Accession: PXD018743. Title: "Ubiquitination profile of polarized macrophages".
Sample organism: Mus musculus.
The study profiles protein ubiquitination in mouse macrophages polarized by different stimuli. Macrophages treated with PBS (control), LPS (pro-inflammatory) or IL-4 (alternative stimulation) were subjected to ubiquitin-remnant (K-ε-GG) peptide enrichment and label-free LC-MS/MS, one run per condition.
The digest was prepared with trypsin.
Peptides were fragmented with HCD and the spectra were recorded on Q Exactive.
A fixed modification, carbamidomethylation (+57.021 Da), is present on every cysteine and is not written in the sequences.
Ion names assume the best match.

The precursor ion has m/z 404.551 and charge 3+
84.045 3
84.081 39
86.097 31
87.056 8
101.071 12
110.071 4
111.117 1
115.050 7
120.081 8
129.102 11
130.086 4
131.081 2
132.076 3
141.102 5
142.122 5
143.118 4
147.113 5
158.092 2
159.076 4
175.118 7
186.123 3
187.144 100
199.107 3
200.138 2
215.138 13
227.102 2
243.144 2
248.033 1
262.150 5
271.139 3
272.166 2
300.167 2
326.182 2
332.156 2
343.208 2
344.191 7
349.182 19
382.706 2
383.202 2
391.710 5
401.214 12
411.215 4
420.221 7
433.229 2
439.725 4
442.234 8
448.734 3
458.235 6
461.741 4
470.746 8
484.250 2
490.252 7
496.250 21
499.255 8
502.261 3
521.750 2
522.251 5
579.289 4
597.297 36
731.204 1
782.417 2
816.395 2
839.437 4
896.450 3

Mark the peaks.
y1 (175.118), y2 (262.150), y3 (349.182), y4 (496.250), y5 (597.297), y6 (839.437), y6²⁺ (420.221), y7 (896.450), y7²⁺ (448.734), y8²⁺ (499.255), b2 (215.138), y1-NH3 (158.092), y3-NH3 (332.156), y5-H2O (579.289), y6-H2O²⁺ (411.215), y7-H2O²⁺ (439.725), y8-H2O²⁺ (490.252), a2 (187.144), internal TG-CO (131.081), internal TG (159.076), internal GK(gg) (300.167), internal K(gg)T-H2O (326.182), internal K(gg)T (344.191), internal TGK(gg)-H2O (383.202), internal TGK(gg) (401.214), internal TGK(gg)T (502.261), imm. L/I (86.097), imm. F (120.081)

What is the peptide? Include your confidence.
TITGK(gg)TFSSR (almost certain, 99%)

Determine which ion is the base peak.
Ion: a2. m/z: 187.144. Corresponds to the first 2 residues (TI), charge 1+, minus CO.